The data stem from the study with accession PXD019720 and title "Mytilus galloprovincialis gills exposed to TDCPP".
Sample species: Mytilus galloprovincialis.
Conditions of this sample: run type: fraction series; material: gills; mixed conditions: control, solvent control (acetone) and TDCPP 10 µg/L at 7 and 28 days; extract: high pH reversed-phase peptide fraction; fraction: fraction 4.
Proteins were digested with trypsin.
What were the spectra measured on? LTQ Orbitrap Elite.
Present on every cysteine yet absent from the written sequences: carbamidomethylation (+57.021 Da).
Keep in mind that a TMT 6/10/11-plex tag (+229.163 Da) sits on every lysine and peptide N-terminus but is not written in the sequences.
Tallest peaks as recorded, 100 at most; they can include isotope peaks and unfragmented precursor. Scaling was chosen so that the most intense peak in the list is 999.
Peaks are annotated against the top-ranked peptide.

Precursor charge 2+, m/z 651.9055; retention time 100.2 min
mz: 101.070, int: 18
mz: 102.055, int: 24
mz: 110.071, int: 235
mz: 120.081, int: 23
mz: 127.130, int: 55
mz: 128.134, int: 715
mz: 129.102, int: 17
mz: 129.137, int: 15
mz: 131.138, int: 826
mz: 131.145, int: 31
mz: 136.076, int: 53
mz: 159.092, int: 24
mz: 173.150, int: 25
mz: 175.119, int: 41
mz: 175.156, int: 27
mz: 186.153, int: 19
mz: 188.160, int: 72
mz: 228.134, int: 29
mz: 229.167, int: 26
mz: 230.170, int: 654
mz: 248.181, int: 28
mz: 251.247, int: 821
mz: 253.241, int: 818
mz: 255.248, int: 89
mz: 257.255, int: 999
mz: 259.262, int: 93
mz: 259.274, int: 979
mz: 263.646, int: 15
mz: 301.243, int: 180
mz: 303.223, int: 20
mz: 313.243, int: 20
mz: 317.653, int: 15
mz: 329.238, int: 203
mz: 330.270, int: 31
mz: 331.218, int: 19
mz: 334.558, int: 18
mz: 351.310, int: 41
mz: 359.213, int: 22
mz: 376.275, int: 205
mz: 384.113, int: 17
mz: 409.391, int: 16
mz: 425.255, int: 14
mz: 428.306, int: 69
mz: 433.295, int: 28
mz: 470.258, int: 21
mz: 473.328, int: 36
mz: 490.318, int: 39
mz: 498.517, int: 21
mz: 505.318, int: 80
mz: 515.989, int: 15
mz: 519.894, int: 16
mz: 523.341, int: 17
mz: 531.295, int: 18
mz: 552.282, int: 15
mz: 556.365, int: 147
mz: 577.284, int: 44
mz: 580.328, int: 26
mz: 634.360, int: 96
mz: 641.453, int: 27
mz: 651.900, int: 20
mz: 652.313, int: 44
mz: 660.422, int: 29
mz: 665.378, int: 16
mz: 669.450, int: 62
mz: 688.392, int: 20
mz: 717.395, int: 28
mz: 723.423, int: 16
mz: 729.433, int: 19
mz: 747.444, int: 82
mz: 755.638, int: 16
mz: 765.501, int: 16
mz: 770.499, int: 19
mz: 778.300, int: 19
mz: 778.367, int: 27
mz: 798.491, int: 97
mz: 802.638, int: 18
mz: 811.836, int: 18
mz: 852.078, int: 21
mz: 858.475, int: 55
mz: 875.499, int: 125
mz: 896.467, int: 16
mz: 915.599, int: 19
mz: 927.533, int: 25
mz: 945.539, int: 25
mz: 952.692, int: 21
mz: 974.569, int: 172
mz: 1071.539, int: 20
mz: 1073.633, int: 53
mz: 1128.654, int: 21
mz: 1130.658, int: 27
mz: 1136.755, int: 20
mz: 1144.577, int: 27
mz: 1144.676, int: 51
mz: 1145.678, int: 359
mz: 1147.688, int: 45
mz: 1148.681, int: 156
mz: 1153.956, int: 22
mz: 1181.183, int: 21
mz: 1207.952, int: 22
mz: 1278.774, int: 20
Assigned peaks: y1 +K = 376.275 | y2 +E = 505.318 | y3 +E = 634.360 | y4 +L = 747.444 | y5 +Q = 875.499 | y6 +V = 974.569 | b1 +V = 329.238 | b2 +V = 428.306 | b3 +Q = 556.365 | b4 +L = 669.450 | b5 +E = 798.491 | b6 +E = 927.533 | y4-H2O = 729.433 | y5-NH3 = 858.475 | a1 = 301.243 | a4 = 641.453 | a5 = 770.499 | prec++ = 651.900 | imm Q = 101.070 | imm E = 102.055 | cleaved tag = 230.170 | reporter ion = 127.130 | reporter ion = 128.134 | reporter ion = 129.137 | reporter ion = 131.138 | reporter ion = 131.145
Matches:
* VVQLEEK: high, 99%
Modifications: only the fixed ones
Chemical formula: C53[13C]8H105N11[15N]2O17
Calculated mass: 1301.7960 Da
Precursor mass error: +0.3 ppm
Intensity explained: 39%
Cleavages seen: 6 of 6
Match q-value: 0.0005
Source protein: Protein BCCIP homolog (MGAL_10B076697, A0A8B6EEX1)
Location: 8-14
Protein's organism: Mytilus galloprovincialis
Observed mass: 1301.796 Da
Residues whose order the peaks leave open: none